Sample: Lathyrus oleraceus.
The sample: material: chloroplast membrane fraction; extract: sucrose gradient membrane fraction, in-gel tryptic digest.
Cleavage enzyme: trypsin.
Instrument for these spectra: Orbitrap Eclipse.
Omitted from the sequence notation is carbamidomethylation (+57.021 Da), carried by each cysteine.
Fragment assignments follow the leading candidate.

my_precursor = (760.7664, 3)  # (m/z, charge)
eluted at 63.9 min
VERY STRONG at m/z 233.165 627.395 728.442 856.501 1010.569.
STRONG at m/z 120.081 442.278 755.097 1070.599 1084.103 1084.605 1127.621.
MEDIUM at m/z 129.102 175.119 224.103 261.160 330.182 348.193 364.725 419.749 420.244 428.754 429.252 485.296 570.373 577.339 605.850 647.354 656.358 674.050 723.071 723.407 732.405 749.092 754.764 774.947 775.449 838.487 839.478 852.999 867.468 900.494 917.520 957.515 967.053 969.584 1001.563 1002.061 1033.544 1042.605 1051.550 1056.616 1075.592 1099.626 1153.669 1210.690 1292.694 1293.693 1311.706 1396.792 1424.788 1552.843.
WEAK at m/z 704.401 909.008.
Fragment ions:
* 120.081 = F immonium
* 175.119 = y1+
* 233.165 = a2+
* 261.160 = b2+
* 330.182 = b3-H2O+
* 348.193 = b3+
* 364.725 = y7++
* 419.749 = y8-H2O++
* 420.244 = y8-NH3++
* 428.754 = y8++
* 429.252 = b4-H2O+
* 442.278 = y4+
* 485.296 = y9++
* 570.373 = y5+
* 577.339 = y11++
* 605.850 = y12++
* 627.395 = y6+
* 647.354 = b13-H2O++
* 656.358 = b13++
* 674.050 = y20+++
* 723.071 = y21+++
* 723.407 = y21+++ isotope
* 728.442 = y7+
* 732.405 = b6+
* 754.764 = parent-H2O+++
* 755.097 = parent-NH3+++
* 774.947 = y16++
* 775.449 = y16++ isotope
* 838.487 = y8-H2O+
* 839.478 = y8-NH3+
* 852.999 = y17++
* 856.501 = y8+
* 900.494 = b8+
* 909.008 = y18-NH3++
* 917.520 = y18++
* 957.515 = b9+
* 967.053 = y19++
* 969.584 = y9+
* 1001.563 = y20-H2O++
* 1002.061 = y20-NH3++
* 1010.569 = y20++
* 1042.605 = a10+
* 1056.616 = y10+
* 1070.599 = b10+
* 1075.592 = y21-NH3++
* 1084.103 = y21++
* 1084.605 = y21++ isotope
* 1099.626 = a11+
* 1127.621 = b11+
* 1153.669 = y11+
* 1210.690 = y12+
* 1293.693 = b13-H2O+
* 1311.706 = b13+
* 1396.792 = a14+
* 1424.788 = b14+
* 1552.843 = b15+
Rank 1: LFSVERPAGLGPSLQTGKPAVR
Certainty: firm, 99%
PTMs: none | Chemical formula: C102H170N30O29 | Calculated monoisotopic mass: 2279.2750 Da | Precursor mass error: +1.0 ppm | Intensity explained: 95% | Cleavages seen: 18 of 21 | Neutral mass: 2279.277 Da